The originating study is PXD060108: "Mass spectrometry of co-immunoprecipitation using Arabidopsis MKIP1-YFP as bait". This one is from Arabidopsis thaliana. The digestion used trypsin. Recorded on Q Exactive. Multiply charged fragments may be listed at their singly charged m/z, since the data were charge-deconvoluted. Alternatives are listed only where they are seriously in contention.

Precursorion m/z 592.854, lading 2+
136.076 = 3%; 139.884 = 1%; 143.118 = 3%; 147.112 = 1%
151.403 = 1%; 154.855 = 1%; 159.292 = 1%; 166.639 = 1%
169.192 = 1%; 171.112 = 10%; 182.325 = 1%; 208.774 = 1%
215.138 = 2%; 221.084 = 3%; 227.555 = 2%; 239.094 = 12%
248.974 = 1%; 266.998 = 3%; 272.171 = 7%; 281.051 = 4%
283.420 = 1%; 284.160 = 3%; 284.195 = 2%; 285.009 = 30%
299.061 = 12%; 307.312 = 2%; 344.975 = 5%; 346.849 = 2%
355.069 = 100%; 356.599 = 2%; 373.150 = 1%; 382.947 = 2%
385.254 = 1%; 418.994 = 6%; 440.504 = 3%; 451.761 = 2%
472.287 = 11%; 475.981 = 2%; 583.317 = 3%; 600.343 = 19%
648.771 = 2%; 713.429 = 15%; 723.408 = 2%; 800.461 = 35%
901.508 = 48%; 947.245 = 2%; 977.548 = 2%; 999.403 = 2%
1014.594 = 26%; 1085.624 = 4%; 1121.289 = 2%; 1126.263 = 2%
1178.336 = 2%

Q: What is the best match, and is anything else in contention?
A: VALTSLQSLPR
Assignment confidence: 99%

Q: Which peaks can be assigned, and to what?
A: a2 (143.118); b2 (171.112); int(LT) (215.138); y2 (272.171); b3 (284.195); y3 (385.254); y4 (472.287); y5-NH3 (583.317); y5 (600.343); b7 (713.429); b8 (800.461); y8 (901.508); y9 (1014.594); y10 (1085.624)

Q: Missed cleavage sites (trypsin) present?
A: There are none.

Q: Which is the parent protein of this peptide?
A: Exocyst complex component SEC5A (SEC5A, Q8S3U9), residues 173 to 183; it is shared, with other genes numbering 4.

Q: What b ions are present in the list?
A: b2, b3, b7 and b8.

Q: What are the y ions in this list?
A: y2, y3, y4, y5, y8, y9 and y10.